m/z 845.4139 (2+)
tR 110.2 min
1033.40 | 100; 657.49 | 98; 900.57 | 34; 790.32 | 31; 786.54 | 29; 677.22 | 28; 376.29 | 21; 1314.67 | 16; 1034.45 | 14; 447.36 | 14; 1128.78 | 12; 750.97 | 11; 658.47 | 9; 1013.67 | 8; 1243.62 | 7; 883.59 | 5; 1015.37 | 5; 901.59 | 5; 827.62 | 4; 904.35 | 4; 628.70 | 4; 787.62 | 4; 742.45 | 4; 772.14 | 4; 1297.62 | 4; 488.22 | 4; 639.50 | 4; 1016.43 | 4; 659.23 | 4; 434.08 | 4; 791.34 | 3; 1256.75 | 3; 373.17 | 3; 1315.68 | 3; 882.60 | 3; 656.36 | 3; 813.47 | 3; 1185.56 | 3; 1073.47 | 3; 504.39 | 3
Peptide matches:
1. [Acetyl]-M[Oxidation]DEQDLNEPLAK[TMT6plex]: near certain, 99%
Mass error: +0.1 ppm
Backbone bonds with an ion: 9 of 11
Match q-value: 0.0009
From protein: Sarcolemmal membrane-associated protein (Slmap, Q3URD3)
Residues: 484-495
Species: Mus musculus
Stretches of unproven order: D2-E3, P9-L10
Marked peaks:
y1	376.29
b3	434.08
y2	447.36
y4-H2O	639.50
y4	657.49
y4 M+1	658.47
b5	677.22
y11^2	750.97
y5	786.54
y5 M+1	787.62
b6	790.32
b6 M+1	791.34
y6-H2O	882.60
y6-NH3	883.59
y6	900.57
y6 M+1	901.59
b7	904.35
y7	1013.67
b8-H2O	1015.37
b8	1033.40
b8 M+1	1034.45
y8	1128.78
b10	1243.62
y9	1256.75
b11-NH3	1297.62
b11	1314.67
b11 M+1	1315.68

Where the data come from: The sample originates from Mus musculus. The proteins were cleaved with trypsin. The instrument in this experiment was Orbitrap Fusion Lumos; ions were fragmented by CID. Expect fragment mass errors of up to 0.5 m/z.